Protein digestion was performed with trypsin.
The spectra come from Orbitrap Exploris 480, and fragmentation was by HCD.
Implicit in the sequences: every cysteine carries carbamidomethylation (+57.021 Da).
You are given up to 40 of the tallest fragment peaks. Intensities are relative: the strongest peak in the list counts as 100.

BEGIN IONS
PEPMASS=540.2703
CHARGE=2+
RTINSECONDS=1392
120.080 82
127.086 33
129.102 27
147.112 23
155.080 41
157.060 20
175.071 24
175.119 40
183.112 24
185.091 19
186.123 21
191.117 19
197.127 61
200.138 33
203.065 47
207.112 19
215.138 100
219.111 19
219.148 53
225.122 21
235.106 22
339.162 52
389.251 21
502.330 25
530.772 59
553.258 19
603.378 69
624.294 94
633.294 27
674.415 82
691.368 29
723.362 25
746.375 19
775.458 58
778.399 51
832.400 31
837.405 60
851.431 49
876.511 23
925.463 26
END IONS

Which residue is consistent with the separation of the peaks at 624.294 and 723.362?
The gap equals 99.068 and corresponds to valine (V), which has a residue mass of 99.068.

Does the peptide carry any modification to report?
No modifications to list.

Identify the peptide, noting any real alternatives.
EINVANYEK (secure)

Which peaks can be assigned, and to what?
129.102 → y1-H2O
147.112 → y1
215.138 → a2
225.122 → b2-H2O
339.162 → b3-H2O
553.258 → y4
624.294 → y5
723.362 → y6
837.405 → y7

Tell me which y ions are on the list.
y1, y4, y5, y6 and y7.

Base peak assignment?
The identity of the m/z 215.138 peak is a2: the first 2 residues (EI), charge 1+, minus CO.